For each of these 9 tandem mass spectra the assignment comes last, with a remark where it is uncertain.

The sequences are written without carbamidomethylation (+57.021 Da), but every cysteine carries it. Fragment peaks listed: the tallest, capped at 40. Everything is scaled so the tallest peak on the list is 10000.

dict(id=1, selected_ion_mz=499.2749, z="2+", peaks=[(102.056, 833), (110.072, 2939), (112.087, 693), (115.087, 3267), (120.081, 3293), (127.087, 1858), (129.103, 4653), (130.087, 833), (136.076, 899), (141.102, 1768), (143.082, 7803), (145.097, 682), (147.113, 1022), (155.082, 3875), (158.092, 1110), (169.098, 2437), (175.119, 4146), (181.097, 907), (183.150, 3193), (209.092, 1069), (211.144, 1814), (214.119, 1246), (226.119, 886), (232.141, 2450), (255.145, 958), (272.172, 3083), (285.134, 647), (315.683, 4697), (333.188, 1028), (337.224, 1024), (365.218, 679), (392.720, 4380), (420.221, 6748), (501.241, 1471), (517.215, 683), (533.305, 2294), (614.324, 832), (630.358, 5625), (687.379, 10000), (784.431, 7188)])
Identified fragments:
175.119  y1 +R
333.188  y3 +AS
420.221  y4 +S
533.305  y5 +I
630.358  y6 +P
315.683  y6++
687.379  y7 +G
784.431  y8 +P
392.720  y8++
143.082  b2 +AA
214.119  b3 +A
158.092  y1-NH3
115.087  a2
127.087  PG-CO internal
141.102  AP-CO internal
155.082  PG internal
169.098  AP internal
183.150  PI-CO internal
211.144  PI internal
226.119  APG internal
365.218  PGPI internal
112.087  immonium R-NH3
Peptide matches: {"AAAPGPISASR": 0.99}
Formula: C42H72N14O14 | Precursor error: +0.0 ppm | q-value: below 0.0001 | Source protein: Small ribosomal subunit protein mS46 (rsm28, Q7SG49) | Residues: 54-64 | Taxon: Neurospora crassa

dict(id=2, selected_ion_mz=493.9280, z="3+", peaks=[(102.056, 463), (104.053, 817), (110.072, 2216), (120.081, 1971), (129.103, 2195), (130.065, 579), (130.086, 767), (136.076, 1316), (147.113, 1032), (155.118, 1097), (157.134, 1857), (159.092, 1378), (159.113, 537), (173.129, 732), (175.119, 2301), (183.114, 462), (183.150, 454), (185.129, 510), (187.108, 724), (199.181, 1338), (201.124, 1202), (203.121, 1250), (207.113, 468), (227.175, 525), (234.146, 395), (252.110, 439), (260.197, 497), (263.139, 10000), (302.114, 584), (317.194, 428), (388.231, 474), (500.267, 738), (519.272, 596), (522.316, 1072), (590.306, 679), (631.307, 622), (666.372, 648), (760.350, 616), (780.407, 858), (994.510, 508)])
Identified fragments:
175.119  y1 +R
522.316  y4 +PIH
666.372  y6 +GS
780.407  y7 +N
994.510  y9 +DV
187.108  b2 +VS
159.113  a2
110.072  immonium H
159.092  immonium W
Peptide matches: {"VSIWDVNGSPIHR": 0.99}
Formula: C66H102N20O19 | Precursor error: -0.6 ppm | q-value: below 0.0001 | Source protein: LisH domain-containing protein (NCU06838, Q1K8X0) | Residues: 365-377 | Taxon: Neurospora crassa

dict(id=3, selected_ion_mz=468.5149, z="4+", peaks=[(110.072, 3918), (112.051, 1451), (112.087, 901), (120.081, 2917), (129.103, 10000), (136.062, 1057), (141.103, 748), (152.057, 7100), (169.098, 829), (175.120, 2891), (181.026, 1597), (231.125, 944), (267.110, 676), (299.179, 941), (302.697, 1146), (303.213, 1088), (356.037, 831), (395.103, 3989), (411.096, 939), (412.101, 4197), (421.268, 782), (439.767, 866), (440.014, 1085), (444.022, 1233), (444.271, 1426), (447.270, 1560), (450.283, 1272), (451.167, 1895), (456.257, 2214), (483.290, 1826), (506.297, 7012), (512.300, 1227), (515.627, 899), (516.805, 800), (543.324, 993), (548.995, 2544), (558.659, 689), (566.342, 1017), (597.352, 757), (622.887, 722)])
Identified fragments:
175.120  y1 +R
456.257  y4 +PPS
447.270  y8++
421.268  y11+++ +LVR
483.290  y13+++ +GE
129.103  b2++ +KK
516.805  y9-NH3++
566.342  y10-NH3++
622.887  y11-NH3++
444.022  precursor-H3PO4++++
112.087  immonium R-NH3
444.271  precursor-H3PO4++++ 13C
Peptide matches: {"KKS[+79.9663]GELVRPALRPPSR": 0.90}
Formula: C78H140N27O24P | Precursor error: +0.1 ppm | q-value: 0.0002 | Source protein: CBM21 domain-containing protein (NCU08779, U9W3Q8) | Residues: 252-267 | Taxon: Neurospora crassa

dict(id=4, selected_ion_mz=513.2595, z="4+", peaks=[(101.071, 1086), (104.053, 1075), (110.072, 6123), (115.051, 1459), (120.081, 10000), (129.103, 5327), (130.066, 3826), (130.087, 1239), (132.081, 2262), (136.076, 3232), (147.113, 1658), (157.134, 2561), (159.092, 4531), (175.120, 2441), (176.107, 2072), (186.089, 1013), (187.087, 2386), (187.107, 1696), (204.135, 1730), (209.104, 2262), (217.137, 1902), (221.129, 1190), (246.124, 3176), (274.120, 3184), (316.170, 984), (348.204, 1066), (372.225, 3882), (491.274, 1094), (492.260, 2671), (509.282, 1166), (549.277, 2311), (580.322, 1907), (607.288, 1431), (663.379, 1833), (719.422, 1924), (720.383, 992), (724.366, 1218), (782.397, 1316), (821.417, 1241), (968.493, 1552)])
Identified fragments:
147.113  y1 +K
204.135  y2 +G
372.225  y4 +PA
509.282  y5 +H
719.422  y7 +PL
209.104  b2 +AH
129.103  y1-H2O
130.087  y1-NH3
187.107  y2-NH3
492.260  y5-NH3
549.277  b5-H2O
607.288  b6-NH3
348.204  PLH internal
110.072  immonium H
136.076  immonium Y
159.092  immonium W
Peptide matches: {"AHKTEGYGVDWSPLHPAGK": 0.90}
Formula: C93H136N26O27 | Precursor error: +1.0 ppm | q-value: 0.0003 | Source protein: Glutamate-rich WD repeat-containing protein 1 (NCU09521, Q7S1P4) | Residues: 255-273 | Taxon: Neurospora crassa

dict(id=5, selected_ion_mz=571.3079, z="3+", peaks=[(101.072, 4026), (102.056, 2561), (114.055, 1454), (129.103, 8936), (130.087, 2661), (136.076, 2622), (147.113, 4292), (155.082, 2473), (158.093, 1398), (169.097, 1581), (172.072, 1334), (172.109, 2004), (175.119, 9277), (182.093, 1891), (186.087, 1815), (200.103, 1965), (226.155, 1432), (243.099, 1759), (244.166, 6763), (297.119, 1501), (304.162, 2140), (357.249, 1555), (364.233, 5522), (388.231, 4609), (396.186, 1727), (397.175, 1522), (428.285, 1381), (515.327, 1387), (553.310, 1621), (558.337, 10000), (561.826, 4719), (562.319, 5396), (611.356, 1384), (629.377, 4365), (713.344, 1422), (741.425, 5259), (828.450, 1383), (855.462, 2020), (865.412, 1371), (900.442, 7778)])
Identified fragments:
175.119  y1 +R
388.231  y4 +AAA
558.337  y6 +GI
629.377  y7 +A
158.093  y1-NH3
101.072  immonium Q
102.056  immonium E
Peptide matches: {"AKELQAEANQAGIAAAR": 0.90}
Formula: C71H122N24O25 | Precursor error: +0.3 ppm | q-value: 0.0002 | Source protein: Myosin-2 (NCU01440, V5INB2) | Residues: 987-1003 | Taxon: Neurospora crassa

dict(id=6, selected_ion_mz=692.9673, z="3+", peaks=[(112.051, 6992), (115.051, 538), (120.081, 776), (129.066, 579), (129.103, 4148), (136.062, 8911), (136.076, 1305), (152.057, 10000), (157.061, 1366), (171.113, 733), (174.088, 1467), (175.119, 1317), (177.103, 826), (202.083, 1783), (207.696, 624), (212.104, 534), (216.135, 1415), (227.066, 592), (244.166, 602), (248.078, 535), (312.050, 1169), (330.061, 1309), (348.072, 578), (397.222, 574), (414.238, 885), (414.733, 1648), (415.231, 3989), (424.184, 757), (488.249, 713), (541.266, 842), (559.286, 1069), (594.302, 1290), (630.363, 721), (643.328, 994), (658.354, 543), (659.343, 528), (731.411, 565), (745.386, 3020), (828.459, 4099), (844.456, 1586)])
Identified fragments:
415.231  y4
630.363  y6 +SK
731.411  y7 +T
828.459  y8 +P
414.733  y8++
202.083  b2 +NS
129.103  y1-H2O
397.222  y4-H2O
174.088  a2
414.238  PTSK internal
136.076  immonium Y
Peptide matches: {"NSSS[+79.9663]TGNSDYGVPTSKPNGK": 0.25, "NSS[+79.9663]STGNSDYGVPTSKPNGK": 0.20, "NSSSTGNS[+79.9663]DYGVPTSKPNGK": 0.20, "NSSST[+79.9663]GNSDYGVPTSKPNGK": 0.15}

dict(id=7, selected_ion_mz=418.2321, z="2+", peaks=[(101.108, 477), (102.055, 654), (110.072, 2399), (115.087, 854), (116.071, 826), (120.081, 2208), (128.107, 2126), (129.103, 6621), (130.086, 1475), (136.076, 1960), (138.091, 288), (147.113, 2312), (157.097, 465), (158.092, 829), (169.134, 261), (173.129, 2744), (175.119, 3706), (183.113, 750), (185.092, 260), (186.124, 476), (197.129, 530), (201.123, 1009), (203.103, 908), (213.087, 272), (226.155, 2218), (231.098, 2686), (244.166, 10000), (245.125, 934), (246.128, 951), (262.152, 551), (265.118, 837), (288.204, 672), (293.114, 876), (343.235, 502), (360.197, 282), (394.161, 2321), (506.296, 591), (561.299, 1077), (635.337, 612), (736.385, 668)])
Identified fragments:
147.113  y1 +K
244.166  y2 +P
343.235  y3 +V
506.296  y4 +Y
635.337  y5 +E
736.385  y6 +T
201.123  b2 +VT
129.103  y1-H2O
130.086  y1-NH3
226.155  y2-H2O
183.113  b2-H2O
173.129  a2
394.161  TEY internal
101.108  immonium K
102.055  immonium E
136.076  immonium Y
Peptide matches: {"VTEYVPK": 0.99}
Formula: C39H62N8O12 | Precursor error: +1.1 ppm | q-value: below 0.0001 | Source protein: Small ribosomal subunit protein mS46 (rsm28, Q7SG49) | Residues: 245-251 | Taxon: Neurospora crassa

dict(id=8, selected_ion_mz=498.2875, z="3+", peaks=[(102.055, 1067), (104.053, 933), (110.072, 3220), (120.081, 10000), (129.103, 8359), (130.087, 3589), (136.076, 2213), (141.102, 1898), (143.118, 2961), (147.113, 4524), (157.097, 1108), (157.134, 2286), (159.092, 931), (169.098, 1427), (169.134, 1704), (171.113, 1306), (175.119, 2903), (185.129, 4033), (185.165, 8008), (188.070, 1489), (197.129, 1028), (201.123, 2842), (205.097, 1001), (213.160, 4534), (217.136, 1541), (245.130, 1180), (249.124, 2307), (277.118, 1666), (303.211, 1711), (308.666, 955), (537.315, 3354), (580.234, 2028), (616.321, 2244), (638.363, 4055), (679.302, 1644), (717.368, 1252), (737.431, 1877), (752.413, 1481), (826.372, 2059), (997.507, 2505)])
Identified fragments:
147.113  y1 +K
537.315  y5
752.413  y7 +TN
997.507  y10 +GST
213.160  b2 +LV
129.103  y1-H2O
130.087  y1-NH3
185.165  a2
110.072  immonium H
Peptide matches: {"LVIAVGSTTNPHGVK": 0.90}
Formula: C66H113N19O20 | Precursor error: -0.2 ppm | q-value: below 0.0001 | Source protein: Mitochondrial NADH dehydrogenase (nde-1, Q7RVX4) | Residues: 252-266 | Taxon: Neurospora crassa

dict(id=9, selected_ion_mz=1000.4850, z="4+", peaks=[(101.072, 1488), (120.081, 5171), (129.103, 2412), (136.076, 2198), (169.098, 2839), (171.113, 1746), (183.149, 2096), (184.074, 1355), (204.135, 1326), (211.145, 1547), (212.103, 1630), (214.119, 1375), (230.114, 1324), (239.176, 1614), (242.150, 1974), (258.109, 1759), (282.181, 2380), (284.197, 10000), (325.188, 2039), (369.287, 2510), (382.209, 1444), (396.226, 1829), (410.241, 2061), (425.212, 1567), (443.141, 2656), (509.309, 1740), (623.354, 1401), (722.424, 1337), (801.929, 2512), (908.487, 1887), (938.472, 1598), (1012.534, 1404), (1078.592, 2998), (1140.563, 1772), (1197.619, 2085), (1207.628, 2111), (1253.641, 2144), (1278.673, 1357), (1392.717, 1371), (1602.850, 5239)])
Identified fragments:
204.135  y2 +GK
1140.563  y11
1253.641  y12 +I
214.119  b2 +VN
382.209  b4 +PA
623.354  b6 +IQ
722.424  b7 +V
129.103  y1-H2O
101.072  immonium Q
136.076  immonium Y
Peptide matches: {"VNPAIQVPTLCGNMYCGSVWGGLASIIGHVDSAQLEGK": 0.60}

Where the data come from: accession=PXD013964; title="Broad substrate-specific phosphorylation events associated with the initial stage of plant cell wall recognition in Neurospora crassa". Taxonomy: Neurospora crassa. Enzymatic digestion was performed using trypsin. For these measurements the instrument was Q Exactive.